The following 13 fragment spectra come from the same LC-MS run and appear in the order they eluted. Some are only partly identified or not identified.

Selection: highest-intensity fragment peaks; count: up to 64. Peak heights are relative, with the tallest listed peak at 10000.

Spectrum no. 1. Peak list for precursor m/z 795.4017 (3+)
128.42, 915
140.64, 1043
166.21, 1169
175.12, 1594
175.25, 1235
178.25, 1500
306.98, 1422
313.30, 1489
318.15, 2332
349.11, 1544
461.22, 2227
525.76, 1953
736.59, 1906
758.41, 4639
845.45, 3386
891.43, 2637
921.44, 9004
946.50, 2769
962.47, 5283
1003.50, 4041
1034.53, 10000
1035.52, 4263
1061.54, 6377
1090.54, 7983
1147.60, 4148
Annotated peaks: none
Best candidate: none found

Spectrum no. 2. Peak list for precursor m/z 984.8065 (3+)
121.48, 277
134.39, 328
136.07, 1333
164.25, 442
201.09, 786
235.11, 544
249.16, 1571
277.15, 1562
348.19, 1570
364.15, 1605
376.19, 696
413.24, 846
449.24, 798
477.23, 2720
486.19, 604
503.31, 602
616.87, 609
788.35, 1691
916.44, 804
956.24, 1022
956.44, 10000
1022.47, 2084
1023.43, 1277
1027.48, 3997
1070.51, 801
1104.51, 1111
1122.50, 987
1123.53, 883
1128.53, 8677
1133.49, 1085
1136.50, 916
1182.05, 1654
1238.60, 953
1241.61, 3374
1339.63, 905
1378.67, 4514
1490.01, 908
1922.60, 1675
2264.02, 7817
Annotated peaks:
m/z 376.19: y4
m/z 788.35: y8
m/z 956.44: y10
m/z 1027.48: y11
m/z 1128.53: y12
m/z 1241.61: y13
m/z 1378.67: y14
m/z 1022.47: y21++
m/z 2264.02: y23
m/z 1182.05: y24++
m/z 1238.60: y25++
m/z 277.15: b2
m/z 348.19: b3
m/z 477.23: b4
m/z 249.16: a2
m/z 449.24: a4
m/z 201.09: internal AE
m/z 235.11: internal YA
m/z 364.15: internal YAE
m/z 413.24: internal AEIV
m/z 136.07: Y immonium
Best candidate: IYAEIVGYGTTGDAYHITAPAPEGEGGSR
Reliability: very likely, 90%
Close rivals: -

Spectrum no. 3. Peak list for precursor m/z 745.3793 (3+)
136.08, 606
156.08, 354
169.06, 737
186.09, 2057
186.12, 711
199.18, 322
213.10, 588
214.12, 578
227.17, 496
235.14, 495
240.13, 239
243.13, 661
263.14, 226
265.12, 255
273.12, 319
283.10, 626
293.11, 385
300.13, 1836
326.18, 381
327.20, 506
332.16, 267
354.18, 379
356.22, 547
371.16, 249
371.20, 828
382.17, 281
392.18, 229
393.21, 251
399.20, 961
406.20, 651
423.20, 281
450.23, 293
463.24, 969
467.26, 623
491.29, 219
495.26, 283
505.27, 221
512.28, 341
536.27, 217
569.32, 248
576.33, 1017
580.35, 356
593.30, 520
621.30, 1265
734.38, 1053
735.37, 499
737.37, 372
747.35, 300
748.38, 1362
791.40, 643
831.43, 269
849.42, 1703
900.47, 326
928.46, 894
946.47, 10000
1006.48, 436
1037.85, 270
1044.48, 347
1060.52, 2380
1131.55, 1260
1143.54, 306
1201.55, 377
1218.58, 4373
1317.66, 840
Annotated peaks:
m/z 156.08: y1
m/z 213.10: y2
m/z 326.18: y3
m/z 463.24: y4
m/z 576.33: y5
m/z 748.38: y7
m/z 849.42: y8
m/z 946.47: y9
m/z 1060.52: y10
m/z 1131.55: y11
m/z 1218.58: y12
m/z 1317.66: y13
m/z 186.09: b2
m/z 300.13: b3
m/z 399.20: b4
m/z 512.28: b5
m/z 928.46: y9-H2O
m/z 1201.55: y12-NH3
m/z 169.06: b2-NH3
m/z 283.10: b3-NH3
m/z 382.17: b4-NH3
m/z 495.26: b5-NH3
m/z 737.37: b7-NH3
m/z 371.20: a4
m/z 186.12: internal NV-CO
m/z 199.18: internal LL-CO
m/z 214.12: internal NV
m/z 227.17: internal LL
m/z 235.14: internal YV-CO
m/z 243.13: internal LE
m/z 263.14: internal YV
m/z 265.12: internal EY-CO
m/z 273.12: internal SAN
m/z 293.11: internal EY
m/z 327.20: internal NVL
m/z 356.22: internal LLE
m/z 371.16: internal PTGD
m/z 392.18: internal EYV
m/z 406.20: internal LEY
m/z 423.20: internal GDLH
m/z 505.27: internal LEYV
m/z 621.30: internal PTGDLH
m/z 136.08: Y immonium
Best candidate: GQNVLLEYVSANPTGDLHIGH
Reliability: near certain, 99%
Close rivals: -
Organism: Staphylococcus aureus

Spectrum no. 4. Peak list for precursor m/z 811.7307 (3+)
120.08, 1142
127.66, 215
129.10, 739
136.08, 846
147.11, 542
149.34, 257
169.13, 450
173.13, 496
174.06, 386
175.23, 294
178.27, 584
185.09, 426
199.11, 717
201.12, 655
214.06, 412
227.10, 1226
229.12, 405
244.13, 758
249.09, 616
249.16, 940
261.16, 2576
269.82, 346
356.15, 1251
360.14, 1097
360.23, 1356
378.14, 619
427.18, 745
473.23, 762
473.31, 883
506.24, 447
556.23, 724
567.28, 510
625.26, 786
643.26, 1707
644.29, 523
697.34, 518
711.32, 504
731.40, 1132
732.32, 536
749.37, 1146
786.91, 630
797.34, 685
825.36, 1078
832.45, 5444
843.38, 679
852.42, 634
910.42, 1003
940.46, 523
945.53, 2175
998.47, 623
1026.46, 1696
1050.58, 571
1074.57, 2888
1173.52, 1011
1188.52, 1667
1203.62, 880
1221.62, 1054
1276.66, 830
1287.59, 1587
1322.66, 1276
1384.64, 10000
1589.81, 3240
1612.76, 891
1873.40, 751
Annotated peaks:
m/z 147.11: y1
m/z 261.16: y2
m/z 360.23: y3
m/z 473.31: y4
m/z 731.40: y6
m/z 832.45: y7
m/z 945.53: y8
m/z 1074.57: y9
m/z 1221.62: y10
m/z 1322.66: y11
m/z 1589.81: y14
m/z 201.12: b2
m/z 843.38: b8
m/z 129.10: y1-H2O
m/z 244.13: y2-NH3
m/z 1203.62: y10-H2O
m/z 786.91: y14-NH3++
m/z 825.36: b8-H2O
m/z 173.13: a2
m/z 356.15: internal PEE
m/z 360.14: internal TEE
m/z 378.14: internal TM[Oxidation]E
m/z 427.18: internal PEEA
m/z 473.23: internal EITE
m/z 556.23: internal PEEAE
m/z 643.26: internal PEEAES
Best candidate: LSPEEAESPGITM[Oxidation]EITEELVNK picked at isotope +1
Reliability: near certain, 99%
Close rivals: -

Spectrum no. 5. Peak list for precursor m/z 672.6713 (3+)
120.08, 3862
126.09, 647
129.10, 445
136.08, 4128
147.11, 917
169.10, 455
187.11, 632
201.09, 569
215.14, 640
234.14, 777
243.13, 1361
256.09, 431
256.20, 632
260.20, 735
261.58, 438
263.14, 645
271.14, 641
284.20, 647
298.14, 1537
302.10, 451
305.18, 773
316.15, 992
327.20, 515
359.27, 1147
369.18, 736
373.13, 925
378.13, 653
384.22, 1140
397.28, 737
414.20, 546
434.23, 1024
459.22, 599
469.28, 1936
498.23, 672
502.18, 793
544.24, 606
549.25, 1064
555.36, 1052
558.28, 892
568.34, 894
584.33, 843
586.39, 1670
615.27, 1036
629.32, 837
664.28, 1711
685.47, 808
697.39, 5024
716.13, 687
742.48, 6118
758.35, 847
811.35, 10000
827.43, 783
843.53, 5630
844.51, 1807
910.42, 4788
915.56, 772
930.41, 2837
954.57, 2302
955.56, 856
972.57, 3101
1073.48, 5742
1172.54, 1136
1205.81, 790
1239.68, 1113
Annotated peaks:
m/z 147.11: y1
m/z 234.14: y2
m/z 305.18: y3
m/z 434.23: y4
m/z 549.25: y5
m/z 664.28: y6
m/z 811.35: y7
m/z 910.42: y8
m/z 1073.48: y9
m/z 1172.54: y10
m/z 284.20: b2
m/z 397.28: b3
m/z 568.34: b5
m/z 697.39: b6
m/z 129.10: y1-H2O
m/z 827.43: b7-NH3
m/z 256.20: a2
m/z 201.09: internal EA
m/z 263.14: internal VY
m/z 378.13: internal FDD
m/z 414.20: internal IGNE
m/z 120.08: F immonium
m/z 126.09: K(ac)-NH3 immonium
m/z 136.08: Y immonium
Best candidate: K[Acetyl]IIGNEFVYVFDDEASK
Reliability: very likely, 90%
Close rivals: -
Organism: Staphylococcus aureus

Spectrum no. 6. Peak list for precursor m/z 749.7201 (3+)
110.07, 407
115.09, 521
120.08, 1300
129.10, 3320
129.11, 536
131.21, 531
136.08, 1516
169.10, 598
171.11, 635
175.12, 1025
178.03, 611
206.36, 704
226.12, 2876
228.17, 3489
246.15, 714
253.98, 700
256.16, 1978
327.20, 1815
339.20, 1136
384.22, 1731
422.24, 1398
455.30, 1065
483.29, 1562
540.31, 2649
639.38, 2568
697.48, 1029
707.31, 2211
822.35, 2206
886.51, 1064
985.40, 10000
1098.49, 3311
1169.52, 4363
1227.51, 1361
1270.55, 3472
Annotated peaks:
m/z 175.12: y1
m/z 246.15: y2
m/z 707.31: y6
m/z 822.35: y7
m/z 985.40: y8
m/z 1098.49: y9
m/z 1169.52: y10
m/z 1270.55: y11
m/z 256.16: b2
m/z 327.20: b3
m/z 384.22: b4
m/z 483.29: b5
m/z 540.31: b6
m/z 639.38: b7
m/z 129.10: a1
m/z 228.17: a2
m/z 455.30: a5
m/z 171.11: internal VA
m/z 226.12: internal PQ
m/z 339.20: internal PQI
m/z 136.08: Y immonium
Best candidate: [Carbamidomethyl]-VVAGVGVPQITAIYDC[Carbamidomethyl]ATEAR
Reliability: likely, 75%
Close rivals: -

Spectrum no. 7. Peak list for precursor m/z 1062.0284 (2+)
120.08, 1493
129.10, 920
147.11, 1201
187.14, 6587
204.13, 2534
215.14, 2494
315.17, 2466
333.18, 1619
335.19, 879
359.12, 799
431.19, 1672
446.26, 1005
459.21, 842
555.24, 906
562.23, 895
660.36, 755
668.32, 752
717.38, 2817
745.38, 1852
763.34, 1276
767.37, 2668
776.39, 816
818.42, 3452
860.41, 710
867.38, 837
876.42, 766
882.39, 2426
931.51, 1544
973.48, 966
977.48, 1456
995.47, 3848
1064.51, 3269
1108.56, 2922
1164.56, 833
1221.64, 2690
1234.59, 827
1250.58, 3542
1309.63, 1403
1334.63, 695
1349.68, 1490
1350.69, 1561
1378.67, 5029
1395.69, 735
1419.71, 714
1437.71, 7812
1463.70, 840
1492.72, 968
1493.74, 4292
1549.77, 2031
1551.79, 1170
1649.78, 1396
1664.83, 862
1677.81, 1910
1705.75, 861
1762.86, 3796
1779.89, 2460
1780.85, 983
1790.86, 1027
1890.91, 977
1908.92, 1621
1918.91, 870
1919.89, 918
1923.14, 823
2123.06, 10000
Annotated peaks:
m/z 147.11: y1
m/z 204.13: y2
m/z 333.18: y3
m/z 446.26: y4
m/z 745.38: y7
m/z 882.39: y8
m/z 995.47: y9
m/z 1108.56: y10
m/z 1221.64: y11
m/z 1350.69: y12
m/z 1437.71: y13
m/z 1664.83: y15
m/z 1908.92: y17
m/z 215.14: b2
m/z 459.21: b4
m/z 1378.67: b12
m/z 1677.81: b15
m/z 1790.86: b16
m/z 129.10: y1-H2O
m/z 315.17: y3-H2O
m/z 1419.71: y13-H2O
m/z 1762.86: y16-NH3
m/z 1890.91: y17-H2O
m/z 555.24: b5-H2O
m/z 668.32: b6-H2O
m/z 187.14: a2
m/z 1649.78: a15
m/z 359.12: internal EDN
Best candidate: TIEDNLSELILDGNQIEGK with a sodium ion in place of a proton (+21.982 Da); the site is not settled
Reliability: very likely, 90%
Close rivals: -
Organism: Staphylococcus aureus

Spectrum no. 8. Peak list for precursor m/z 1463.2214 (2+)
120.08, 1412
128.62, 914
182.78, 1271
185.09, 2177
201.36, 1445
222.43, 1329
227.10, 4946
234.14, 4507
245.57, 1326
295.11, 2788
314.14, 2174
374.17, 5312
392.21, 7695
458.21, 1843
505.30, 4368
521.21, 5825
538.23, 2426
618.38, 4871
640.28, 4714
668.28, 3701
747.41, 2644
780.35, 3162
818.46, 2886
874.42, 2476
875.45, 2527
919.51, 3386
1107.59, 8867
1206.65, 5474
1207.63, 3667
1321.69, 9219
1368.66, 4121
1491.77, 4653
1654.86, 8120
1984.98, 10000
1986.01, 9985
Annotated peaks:
m/z 234.14: y2
m/z 392.21: y4
m/z 505.30: y5
m/z 618.38: y6
m/z 818.46: y8
m/z 919.51: y9
m/z 1107.59: y11
m/z 1206.65: y12
m/z 1321.69: y13
m/z 1491.77: y15
m/z 1654.86: y16
m/z 1986.01: y19
m/z 185.09: internal SP
m/z 227.10: internal PE
m/z 295.11: internal FM[Oxidation]
m/z 314.14: internal SPE
m/z 374.17: internal PEF
m/z 521.21: internal PEFM[Oxidation]
m/z 120.08: F immonium
Best candidate: IASPEFM[Oxidation]FPSFYGIDVSTTAELISASK picked at isotope +1
Reliability: very likely, 90%
Close rivals: -
Organism: Staphylococcus aureus

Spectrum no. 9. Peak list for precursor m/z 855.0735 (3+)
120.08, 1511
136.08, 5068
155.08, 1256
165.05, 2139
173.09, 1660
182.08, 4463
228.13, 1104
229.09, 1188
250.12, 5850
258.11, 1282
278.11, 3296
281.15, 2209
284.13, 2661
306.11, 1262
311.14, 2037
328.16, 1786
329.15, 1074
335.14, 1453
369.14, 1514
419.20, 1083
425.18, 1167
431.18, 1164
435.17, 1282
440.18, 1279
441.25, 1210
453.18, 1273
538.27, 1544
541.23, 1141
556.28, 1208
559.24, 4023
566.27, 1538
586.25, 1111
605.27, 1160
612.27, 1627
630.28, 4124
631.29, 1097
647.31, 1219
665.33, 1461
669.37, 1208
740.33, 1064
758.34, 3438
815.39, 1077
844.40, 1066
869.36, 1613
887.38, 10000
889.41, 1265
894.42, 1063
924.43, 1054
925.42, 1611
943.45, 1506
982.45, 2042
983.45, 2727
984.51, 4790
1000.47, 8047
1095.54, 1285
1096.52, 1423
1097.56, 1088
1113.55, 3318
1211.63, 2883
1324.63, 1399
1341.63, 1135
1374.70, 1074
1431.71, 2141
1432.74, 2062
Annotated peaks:
m/z 182.08: y1
m/z 281.15: y2
m/z 173.09: b2
m/z 431.18: b4
m/z 559.24: b5
m/z 630.28: b6
m/z 758.34: b7
m/z 887.38: b8
m/z 1000.47: b9
m/z 1113.55: b10
m/z 1341.63: b12
m/z 155.08: b2-H2O
m/z 284.13: b3-H2O
m/z 541.23: b5-H2O
m/z 612.27: b6-H2O
m/z 740.33: b7-H2O
m/z 982.45: b9-H2O
m/z 983.45: b9-NH3
m/z 1095.54: b10-H2O
m/z 1096.52: b10-NH3
m/z 228.13: internal LN
m/z 229.09: internal NN
m/z 250.12: internal NY-CO
m/z 258.11: internal EQ
m/z 278.11: internal NY
m/z 306.11: internal GTM[Oxidation]
m/z 311.14: internal YF
m/z 328.16: internal QAQ
m/z 329.15: internal EQA
m/z 419.20: internal GTM[Oxidation]L
m/z 441.25: internal LNNV
m/z 120.08: F immonium
m/z 136.08: Y immonium
Best candidate: ATEEQAQELLNNVNYFGTM[Oxidation]LVY
Reliability: near certain, 99%
Close rivals: -
Organism: Staphylococcus aureus

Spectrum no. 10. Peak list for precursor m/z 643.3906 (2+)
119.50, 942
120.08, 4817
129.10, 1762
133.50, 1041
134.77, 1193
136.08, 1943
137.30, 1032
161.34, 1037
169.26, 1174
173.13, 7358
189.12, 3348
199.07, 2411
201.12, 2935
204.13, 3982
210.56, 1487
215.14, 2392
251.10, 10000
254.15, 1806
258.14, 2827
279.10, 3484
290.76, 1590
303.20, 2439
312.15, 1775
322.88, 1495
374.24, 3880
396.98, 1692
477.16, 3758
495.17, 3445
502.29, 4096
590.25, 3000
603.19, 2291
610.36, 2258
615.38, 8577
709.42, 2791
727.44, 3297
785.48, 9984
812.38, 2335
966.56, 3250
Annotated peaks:
m/z 189.12: y2
m/z 201.12: b2
m/z 258.14: b3
m/z 727.44: b8
m/z 709.42: b8-H2O
m/z 966.56: b11-H2O
m/z 173.13: a2
Best candidate: SIGVASVLVGTLIG
Reliability: likely, 65%
Close rivals: -

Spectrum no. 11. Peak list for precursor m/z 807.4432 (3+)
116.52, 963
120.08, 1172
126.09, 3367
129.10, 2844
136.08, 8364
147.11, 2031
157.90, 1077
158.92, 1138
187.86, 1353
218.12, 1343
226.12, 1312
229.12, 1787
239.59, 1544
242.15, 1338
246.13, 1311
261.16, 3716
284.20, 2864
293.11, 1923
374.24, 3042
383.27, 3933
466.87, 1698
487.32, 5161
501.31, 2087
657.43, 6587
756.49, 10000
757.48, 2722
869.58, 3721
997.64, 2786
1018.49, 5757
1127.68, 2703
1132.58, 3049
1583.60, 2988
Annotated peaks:
m/z 147.11: y1
m/z 261.16: y2
m/z 374.24: y3
m/z 487.32: y4
m/z 657.43: y5
m/z 756.49: y6
m/z 869.58: y7
m/z 997.64: y8
m/z 284.20: b3
m/z 1018.49: b11
m/z 129.10: y1-H2O
m/z 229.12: internal DL
m/z 242.15: internal QL
m/z 293.11: internal YE
m/z 383.27: internal LVK[Acetyl]
m/z 126.09: K(ac)-NH3 immonium
m/z 136.08: Y immonium
Best candidate: LGLATGGTMTDLYEQLVK[Acetyl]LLNK
Reliability: toss-up, 40%
Close rivals: -

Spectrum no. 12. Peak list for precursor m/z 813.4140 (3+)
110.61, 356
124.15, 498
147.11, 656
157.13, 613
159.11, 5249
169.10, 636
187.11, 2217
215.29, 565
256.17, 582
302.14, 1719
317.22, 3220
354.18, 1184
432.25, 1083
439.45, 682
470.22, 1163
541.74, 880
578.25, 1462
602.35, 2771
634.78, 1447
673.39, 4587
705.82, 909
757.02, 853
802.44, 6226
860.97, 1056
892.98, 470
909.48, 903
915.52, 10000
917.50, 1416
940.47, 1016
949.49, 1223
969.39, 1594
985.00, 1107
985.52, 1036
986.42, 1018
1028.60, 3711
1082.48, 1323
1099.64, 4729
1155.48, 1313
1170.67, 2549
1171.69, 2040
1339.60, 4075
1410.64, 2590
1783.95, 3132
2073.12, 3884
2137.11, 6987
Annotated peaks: none
Best candidate: no reliable match

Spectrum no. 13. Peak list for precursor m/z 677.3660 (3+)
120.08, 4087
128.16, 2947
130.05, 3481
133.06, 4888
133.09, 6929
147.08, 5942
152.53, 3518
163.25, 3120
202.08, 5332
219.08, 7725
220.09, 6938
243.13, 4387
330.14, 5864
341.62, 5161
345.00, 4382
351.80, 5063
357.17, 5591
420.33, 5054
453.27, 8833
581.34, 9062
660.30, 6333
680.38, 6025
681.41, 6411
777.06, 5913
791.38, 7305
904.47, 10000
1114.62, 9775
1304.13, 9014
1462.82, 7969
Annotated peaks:
m/z 133.06: y1
m/z 220.09: y2
m/z 791.38: b7
m/z 904.47: b8
m/z 1114.62: b10
m/z 202.08: y2-H2O
m/z 330.14: y3-H2O
m/z 660.30: b6-H2O
m/z 357.17: internal QDI
m/z 453.27: internal PLLE
m/z 120.08: F immonium
Best candidate: ISSFQDILPLLEQVVQSN
Reliability: very likely, 90%
Close rivals: -

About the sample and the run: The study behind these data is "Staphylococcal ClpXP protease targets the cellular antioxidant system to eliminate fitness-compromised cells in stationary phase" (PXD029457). Taxonomy: Staphylococcus aureus. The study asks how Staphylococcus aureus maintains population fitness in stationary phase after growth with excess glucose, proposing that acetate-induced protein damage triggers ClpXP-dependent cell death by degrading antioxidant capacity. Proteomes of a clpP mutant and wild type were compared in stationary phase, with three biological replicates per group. The digesting enzyme was trypsin. The data come from Orbitrap Fusion Lumos.